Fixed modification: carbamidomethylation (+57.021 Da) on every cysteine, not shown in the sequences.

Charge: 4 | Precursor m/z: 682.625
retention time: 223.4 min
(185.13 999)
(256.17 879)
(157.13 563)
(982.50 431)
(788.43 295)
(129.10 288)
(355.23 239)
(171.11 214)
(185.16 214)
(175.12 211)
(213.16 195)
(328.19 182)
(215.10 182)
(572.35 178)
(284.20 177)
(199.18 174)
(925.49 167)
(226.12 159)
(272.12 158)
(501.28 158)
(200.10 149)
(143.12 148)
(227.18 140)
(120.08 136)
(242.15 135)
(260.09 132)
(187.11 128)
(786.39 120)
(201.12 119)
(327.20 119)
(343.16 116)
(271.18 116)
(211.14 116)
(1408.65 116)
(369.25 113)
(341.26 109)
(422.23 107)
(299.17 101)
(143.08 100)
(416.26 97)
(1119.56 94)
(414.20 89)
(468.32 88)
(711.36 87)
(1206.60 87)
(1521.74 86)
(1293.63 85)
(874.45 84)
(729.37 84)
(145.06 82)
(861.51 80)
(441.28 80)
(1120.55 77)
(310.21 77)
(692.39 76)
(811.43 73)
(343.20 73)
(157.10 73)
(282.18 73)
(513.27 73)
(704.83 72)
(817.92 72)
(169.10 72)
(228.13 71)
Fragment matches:
ion	m/z
b2	185.13
b3	256.17
a2	157.13
y9	982.50
y7	788.43
internal GV-CO	129.10
internal AALV	355.23
internal VA	171.11
internal LV-CO	185.16
y1	175.12
internal LV	213.16
internal DVL	328.19
internal VD	215.10
y5	572.35
internal ALV	284.20
internal LL-CO	199.18
y8	925.49
internal GVD	272.12
internal AAG	200.10
internal VA-CO	143.12
internal LL	227.18
internal LQ	242.15
internal VD-CO	187.11
internal AGVD	343.16
y13	1408.65
b4	369.25
a4	341.26
internal VAAG	299.17
internal AA	143.08
y3	416.26
y10	1119.56
b5	468.32
y11	1206.60
y14	1521.74
y12	1293.63
y16++	874.45
internal GV	157.10
y13++	704.83
y15++	817.92
internal AGV	228.13
Peptide call: IAALVAAGVDVLLIDSSHGHSEGVLQR
Confidence in the match: 99%
Mods: none; Explained intensity: 77%; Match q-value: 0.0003; From protein: Inosine-5'-monophosphate dehydrogenase (guaB, B4EY60); Location: 234-260; Residues the ladder does not order: I1-A2, A6-V11, S21-E22, G23-V24, L25-Q26

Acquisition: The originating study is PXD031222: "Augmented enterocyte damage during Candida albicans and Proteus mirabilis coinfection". Organisms in this study: Candida albicans and Proteus mirabilis HI4320. Recorded for this sample: strain: HI4320; medium: KBM cell culture medium; treatment: none (unconditioned medium); time: 5 h. Proteolysis: trypsin. Note that the instrument was Q Exactive HF.